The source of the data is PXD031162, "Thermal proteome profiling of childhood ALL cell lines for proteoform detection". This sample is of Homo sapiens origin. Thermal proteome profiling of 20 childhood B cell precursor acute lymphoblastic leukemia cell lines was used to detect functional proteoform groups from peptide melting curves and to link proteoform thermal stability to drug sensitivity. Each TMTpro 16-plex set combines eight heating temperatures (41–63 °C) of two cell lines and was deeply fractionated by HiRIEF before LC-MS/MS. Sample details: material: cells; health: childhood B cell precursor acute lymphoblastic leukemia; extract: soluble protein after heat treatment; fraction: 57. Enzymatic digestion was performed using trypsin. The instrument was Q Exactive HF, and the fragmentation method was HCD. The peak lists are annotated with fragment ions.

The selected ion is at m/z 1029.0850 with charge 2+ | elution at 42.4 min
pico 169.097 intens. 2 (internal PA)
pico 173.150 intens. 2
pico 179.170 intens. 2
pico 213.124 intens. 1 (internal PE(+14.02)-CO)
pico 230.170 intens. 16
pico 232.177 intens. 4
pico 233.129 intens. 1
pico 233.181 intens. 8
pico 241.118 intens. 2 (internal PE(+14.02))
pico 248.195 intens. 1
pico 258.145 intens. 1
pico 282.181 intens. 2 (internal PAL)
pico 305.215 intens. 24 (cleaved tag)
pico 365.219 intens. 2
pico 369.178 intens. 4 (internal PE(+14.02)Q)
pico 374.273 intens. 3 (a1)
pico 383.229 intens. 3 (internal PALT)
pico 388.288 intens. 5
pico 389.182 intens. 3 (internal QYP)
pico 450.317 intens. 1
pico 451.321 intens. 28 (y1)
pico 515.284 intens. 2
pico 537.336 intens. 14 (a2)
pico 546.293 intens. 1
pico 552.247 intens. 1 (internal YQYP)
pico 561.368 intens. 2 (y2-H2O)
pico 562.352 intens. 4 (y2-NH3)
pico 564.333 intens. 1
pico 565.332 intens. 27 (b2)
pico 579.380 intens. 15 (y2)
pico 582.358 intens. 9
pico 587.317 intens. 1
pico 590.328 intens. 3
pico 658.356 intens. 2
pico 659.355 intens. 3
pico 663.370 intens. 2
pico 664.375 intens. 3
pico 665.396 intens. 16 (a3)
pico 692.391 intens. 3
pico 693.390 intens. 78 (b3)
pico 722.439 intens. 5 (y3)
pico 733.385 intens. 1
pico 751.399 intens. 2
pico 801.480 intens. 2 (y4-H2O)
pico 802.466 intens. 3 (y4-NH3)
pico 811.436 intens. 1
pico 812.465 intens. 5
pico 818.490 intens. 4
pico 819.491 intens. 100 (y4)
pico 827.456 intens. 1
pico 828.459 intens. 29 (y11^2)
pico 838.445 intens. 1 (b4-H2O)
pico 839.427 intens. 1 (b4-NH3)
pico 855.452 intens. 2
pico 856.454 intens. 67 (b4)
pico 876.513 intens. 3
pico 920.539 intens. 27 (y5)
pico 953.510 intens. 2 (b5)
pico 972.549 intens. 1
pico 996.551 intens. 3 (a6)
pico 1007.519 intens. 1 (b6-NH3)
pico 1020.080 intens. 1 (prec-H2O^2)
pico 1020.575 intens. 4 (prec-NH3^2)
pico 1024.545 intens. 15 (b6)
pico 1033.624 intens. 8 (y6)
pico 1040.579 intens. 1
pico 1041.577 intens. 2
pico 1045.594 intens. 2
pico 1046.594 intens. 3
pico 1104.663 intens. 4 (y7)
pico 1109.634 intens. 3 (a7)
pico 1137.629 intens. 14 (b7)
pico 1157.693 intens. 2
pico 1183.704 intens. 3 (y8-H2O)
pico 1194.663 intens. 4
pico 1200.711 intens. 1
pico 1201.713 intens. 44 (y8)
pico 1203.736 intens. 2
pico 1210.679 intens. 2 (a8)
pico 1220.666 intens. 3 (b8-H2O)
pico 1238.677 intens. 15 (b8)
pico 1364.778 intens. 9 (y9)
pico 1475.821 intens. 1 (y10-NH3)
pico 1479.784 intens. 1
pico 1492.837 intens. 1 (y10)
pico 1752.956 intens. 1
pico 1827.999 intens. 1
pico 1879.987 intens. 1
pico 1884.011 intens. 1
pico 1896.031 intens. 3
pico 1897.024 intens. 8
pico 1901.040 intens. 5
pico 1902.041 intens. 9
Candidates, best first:
1. (+304.21)-PYQYPALTPE(+14.02)QK(+304.21) - 90%
Modified residues: a TMTpro tag on the N-terminus, methylation on E10 and a TMTpro tag on K12
Chemical formula: C84[13C]14H151N17[15N]4O26
From protein: Fructose-bisphosphate aldolase A (ALDOA, P04075)
Residues: 2-13
Taxon: Homo sapiens
Order not shown by the fragments: none